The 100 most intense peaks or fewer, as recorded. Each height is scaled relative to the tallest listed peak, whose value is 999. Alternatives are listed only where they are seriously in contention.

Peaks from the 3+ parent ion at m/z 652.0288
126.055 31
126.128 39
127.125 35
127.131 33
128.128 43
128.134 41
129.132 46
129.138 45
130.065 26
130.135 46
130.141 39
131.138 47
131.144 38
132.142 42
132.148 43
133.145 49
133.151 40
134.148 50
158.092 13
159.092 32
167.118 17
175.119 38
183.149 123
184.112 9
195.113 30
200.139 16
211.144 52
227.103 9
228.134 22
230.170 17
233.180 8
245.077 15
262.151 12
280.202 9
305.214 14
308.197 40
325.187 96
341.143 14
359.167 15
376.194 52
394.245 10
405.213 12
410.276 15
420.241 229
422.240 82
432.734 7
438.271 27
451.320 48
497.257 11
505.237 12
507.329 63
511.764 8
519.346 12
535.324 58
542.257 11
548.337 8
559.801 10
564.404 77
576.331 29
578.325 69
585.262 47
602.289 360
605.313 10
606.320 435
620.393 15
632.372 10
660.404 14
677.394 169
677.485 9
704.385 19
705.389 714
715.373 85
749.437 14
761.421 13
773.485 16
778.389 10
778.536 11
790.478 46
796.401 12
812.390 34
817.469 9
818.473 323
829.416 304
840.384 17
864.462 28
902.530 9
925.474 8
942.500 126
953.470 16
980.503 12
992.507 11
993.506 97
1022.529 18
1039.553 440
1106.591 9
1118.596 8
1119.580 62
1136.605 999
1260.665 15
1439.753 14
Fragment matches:
* 126.128 = reporter ion
* 127.125 = reporter ion
* 127.131 = reporter ion
* 128.128 = reporter ion
* 128.134 = reporter ion
* 129.132 = reporter ion
* 129.138 = reporter ion
* 130.135 = reporter ion
* 130.141 = reporter ion
* 131.138 = reporter ion
* 131.144 = reporter ion
* 132.142 = reporter ion
* 132.148 = reporter ion
* 133.145 = reporter ion
* 133.151 = reporter ion
* 134.148 = reporter ion
* 158.092 = y(1)-NH3+
* 159.092 = imm W
* 167.118 = internal-PP-CO
* 175.119 = y(1)+
* 183.149 = internal-IP-CO
* 195.113 = internal-PP
* 200.139 = internal-IN-CO
* 211.144 = internal-IP
* 227.103 = internal-PE
* 228.134 = internal-IN
* 262.151 = y(2)+
* 305.214 = intact tag
* 308.197 = internal-IPP
* 325.187 = internal-PIN
* 341.143 = internal-PEN
* 359.167 = y(3)-NH3+
* 376.194 = y(3)+
* 420.241 = b(1)+
* 422.240 = internal-PPIN
* 438.271 = internal-PINL
* 505.237 = y(4)+
* 511.764 = y(9)-NH3++
* 535.324 = internal-PPINL
* 559.801 = y(10)-H2O++
* 578.325 = a(2)+
* 585.262 = y(5)-NH3+
* 602.289 = y(5)+
* 606.320 = b(2)+
* 632.372 = internal-PPINLP
* 677.394 = a(3)+
* 705.389 = b(3)+
* 715.373 = y(6)+
* 790.478 = a(4)+
* 812.390 = y(7)-NH3+
* 818.473 = b(4)+
* 829.416 = y(7)+
* 925.474 = y(8)-NH3+
* 942.500 = y(8)+
* 1022.529 = y(9)-NH3+
* 1039.553 = y(9)+
* 1118.596 = y(10)-H2O+
* 1119.580 = y(10)-NH3+
* 1136.605 = y(10)+
ID: (tmtpro)-DWVIPPINLPENSR (confidence 99%)
Modified residues: a TMTpro tag on the N-terminus; Formula: C83[13C]7H141N21[15N]2O25; Theoretical neutral mass: 1953.0645 Da; Precursor error: +0.1 ppm; Backbone bonds with an ion: 13 of 13; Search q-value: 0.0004; Protein's organism: Python bivittatus; Observed mass: 1953.065 Da; Residues the ladder does not order: none

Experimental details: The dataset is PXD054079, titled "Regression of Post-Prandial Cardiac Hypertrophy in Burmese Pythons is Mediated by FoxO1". The sample was sourced from Python bivittatus. Conditions of this sample: material: heart ventricle tissue; mixed: pooled feeding timepoints (TMT multiplex). Proteolysis: trypsin. Recorded on Q Exactive HF-X. Note that fragments of known charge are reported as if singly charged.